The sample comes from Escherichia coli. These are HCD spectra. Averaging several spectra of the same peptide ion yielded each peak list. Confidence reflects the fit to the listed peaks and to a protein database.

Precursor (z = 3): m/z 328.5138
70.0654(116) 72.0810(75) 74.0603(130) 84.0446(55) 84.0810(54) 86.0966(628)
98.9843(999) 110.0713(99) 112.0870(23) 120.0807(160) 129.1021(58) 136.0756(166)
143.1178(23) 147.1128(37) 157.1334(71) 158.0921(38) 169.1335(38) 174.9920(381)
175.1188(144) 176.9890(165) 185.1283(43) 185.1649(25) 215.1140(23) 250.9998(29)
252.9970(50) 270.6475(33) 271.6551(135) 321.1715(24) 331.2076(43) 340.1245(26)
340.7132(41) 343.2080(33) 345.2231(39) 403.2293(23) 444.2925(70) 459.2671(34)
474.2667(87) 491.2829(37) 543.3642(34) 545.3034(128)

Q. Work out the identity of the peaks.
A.
* 86.0966 = immonium L/I
* 175.1188 = y(1)
* 74.0603 = a(1)
* 110.0713 = immonium H
* 72.0810 = immonium V
* 444.2925 = y(4)
* 331.2076 = y(3)
* 340.7132 = y(6)++
* 158.0921 = y(1)-NH3
* 543.3642 = y(5)
* 340.1245 = internal SDH
* 112.0870 = immonium R-NH3

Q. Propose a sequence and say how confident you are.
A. TSDHVLGVR
Conf.: 99%

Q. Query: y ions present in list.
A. y1, y3, y4, y5 and y6.

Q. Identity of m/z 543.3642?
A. Assignment for m/z 543.3642: y(5), i.e. the last 5 residues (VLGVR), charge 1+.

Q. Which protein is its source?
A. D-2-hydroxyglutarate dehydrogenase (ydiJ, P77748), residues 173 to 181.